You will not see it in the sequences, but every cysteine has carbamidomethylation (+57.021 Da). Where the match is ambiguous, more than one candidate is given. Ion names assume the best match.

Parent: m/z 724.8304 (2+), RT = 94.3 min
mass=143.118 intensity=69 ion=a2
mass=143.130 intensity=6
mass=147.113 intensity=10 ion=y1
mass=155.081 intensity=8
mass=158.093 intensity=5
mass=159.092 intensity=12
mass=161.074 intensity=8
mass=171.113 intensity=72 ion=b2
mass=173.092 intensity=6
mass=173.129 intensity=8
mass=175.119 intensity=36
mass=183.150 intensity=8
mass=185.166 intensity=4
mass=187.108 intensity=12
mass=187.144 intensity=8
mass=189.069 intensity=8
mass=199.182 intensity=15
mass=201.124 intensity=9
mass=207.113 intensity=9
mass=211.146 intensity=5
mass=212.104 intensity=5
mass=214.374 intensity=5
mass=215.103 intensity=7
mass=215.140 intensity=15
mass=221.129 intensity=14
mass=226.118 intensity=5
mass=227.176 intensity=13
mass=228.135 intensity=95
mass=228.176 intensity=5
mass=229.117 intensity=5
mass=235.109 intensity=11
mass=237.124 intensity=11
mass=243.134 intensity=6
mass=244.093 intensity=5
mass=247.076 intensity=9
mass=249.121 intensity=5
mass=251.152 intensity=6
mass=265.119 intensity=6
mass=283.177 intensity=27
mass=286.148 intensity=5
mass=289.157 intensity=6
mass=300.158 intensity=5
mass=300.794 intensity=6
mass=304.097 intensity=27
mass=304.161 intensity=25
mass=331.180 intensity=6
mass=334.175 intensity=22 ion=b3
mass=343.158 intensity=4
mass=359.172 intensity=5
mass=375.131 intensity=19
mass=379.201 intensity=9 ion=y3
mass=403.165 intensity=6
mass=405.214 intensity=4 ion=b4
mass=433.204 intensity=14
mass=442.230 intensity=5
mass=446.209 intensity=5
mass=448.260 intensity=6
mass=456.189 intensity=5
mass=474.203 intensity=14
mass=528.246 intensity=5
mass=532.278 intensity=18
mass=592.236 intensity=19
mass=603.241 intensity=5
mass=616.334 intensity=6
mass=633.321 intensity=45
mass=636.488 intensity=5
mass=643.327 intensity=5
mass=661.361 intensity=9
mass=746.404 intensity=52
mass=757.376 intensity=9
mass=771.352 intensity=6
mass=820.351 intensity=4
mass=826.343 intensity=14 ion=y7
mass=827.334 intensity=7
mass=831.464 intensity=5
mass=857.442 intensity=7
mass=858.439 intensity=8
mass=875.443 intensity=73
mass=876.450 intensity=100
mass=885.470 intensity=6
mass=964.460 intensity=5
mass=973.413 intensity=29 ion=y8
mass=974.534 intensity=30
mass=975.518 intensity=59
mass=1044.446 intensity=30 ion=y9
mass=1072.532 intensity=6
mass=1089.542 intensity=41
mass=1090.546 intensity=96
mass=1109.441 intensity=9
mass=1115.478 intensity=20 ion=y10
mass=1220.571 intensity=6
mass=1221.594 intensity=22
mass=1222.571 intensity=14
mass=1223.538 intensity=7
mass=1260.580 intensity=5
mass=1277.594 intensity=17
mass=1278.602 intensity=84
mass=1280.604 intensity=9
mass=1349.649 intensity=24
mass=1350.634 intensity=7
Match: GLYAAFDCTATMK, 0.99
Elemental formula: C63H97N15O20S2; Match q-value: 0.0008; Precursor neutral mass: 1447.646 Da; Residues whose order the peaks leave open: G1-L2, D7-A10, T11-M12
Probably mixed in: VAGMDVELTVEER/2 at m/z 724.36, with 175.119 -> y1 | 228.135 -> b3 | 304.161 -> y2 | 359.172 -> b4 | 433.204 -> y3 | 474.203 -> b5 | 633.321 -> y5 | 746.404 -> y6 | 875.443 -> y7 | 1089.542 -> y9

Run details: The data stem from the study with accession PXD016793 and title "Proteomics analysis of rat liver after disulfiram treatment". Sample organism: Rattus norvegicus. The sample: strain: Sprague-Dawley; material: liver; treatment: disulfiram; dose: 100 mg/kg body weight; medium: standard diet; time: 12 weeks. Cleaved with trypsin. Mass spectrometer Q Exactive, fragmentation HCD.